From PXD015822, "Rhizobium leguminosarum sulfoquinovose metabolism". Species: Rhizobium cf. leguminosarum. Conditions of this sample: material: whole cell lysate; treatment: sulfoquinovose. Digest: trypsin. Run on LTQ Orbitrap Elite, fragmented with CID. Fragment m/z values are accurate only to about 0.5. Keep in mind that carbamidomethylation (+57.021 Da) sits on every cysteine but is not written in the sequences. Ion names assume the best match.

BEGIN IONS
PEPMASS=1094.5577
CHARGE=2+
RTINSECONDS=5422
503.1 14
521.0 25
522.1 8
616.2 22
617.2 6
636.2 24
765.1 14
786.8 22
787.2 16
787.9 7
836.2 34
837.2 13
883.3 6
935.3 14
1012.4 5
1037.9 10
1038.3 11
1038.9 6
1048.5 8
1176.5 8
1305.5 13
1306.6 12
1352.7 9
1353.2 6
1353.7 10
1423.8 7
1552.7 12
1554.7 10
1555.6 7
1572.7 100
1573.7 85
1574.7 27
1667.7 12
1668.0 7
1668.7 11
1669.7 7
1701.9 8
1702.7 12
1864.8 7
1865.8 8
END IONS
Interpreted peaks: 503.1 -> y5-H2O, 521.0 -> y5, 522.1 -> y5 M+1, 616.2 -> b5, 617.2 -> b5 M+1, 636.2 -> y6, 765.1 -> y7, 786.8 -> y15++, 836.2 -> y8, 837.2 -> y8 M+1, 883.3 -> b8, 935.3 -> y9, 1012.4 -> b9, 1038.3 -> y19++, 1048.5 -> y10, 1176.5 -> y11, 1305.5 -> y12, 1306.6 -> y12 M+1, 1352.7 -> b12, 1423.8 -> b13, 1552.7 -> b14, 1554.7 -> y15-H2O, 1572.7 -> y15, 1573.7 -> y15 M+1, 1667.7 -> b15, 1701.9 -> y16, 1864.8 -> y17, 1865.8 -> y17 M+1
Sequence: IPIYEPGLEQLVAEN[Deamidated]TSTGR
P(correct): 95%
Calculated monoisotopic mass: 2187.1059 Da
Mass error: -2.3 ppm
Matched intensity: 81%
Backbone bonds with an ion: 12 of 19
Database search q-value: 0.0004
Neutral mass: 2187.101 Da